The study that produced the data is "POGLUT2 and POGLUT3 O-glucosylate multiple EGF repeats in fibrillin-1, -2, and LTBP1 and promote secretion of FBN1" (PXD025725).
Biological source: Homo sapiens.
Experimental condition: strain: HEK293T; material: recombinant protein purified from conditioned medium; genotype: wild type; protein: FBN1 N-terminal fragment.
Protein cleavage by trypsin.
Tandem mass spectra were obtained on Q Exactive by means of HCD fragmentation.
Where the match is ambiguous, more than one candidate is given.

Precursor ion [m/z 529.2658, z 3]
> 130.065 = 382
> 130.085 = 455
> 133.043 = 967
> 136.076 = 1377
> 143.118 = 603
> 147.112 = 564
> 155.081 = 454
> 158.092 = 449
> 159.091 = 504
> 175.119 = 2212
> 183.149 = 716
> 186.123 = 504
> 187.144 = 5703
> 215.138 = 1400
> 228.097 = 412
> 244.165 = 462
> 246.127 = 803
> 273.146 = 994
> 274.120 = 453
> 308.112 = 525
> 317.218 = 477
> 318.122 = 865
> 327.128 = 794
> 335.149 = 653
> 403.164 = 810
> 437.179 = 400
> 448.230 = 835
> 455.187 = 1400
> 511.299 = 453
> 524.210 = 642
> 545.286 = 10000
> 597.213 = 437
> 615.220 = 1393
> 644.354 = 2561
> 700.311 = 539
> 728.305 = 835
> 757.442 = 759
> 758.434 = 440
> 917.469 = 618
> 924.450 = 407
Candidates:
1. TLPGGN[+0.9840]QC[+57.0215]IVPIC[+57.0215]R - moderate
2. TLPGGNQ[+0.9840]C[+57.0215]IVPIC[+57.0215]R - very low
These differ only in where the modification sits.
What each peak is (top candidate): 133.043 -> immonium C(cam); 155.081 -> internal PG; 158.092 -> y1-NH3; 175.119 -> y1; 187.144 -> a2; 215.138 -> b2; 246.127 -> internal C[+57.0215]I-CO; 273.146 -> y4(2+); 274.120 -> internal C[+57.0215]I; 318.122 -> y2-NH3; 327.128 -> internal PGGN[+0.9840]; 335.149 -> y2; 448.230 -> y3; 455.187 -> internal PGGN[+0.9840]Q; 545.286 -> y4; 615.220 -> internal PGGN[+0.9840]QC[+57.0215]; 644.354 -> y5; 757.442 -> y6; 917.469 -> y7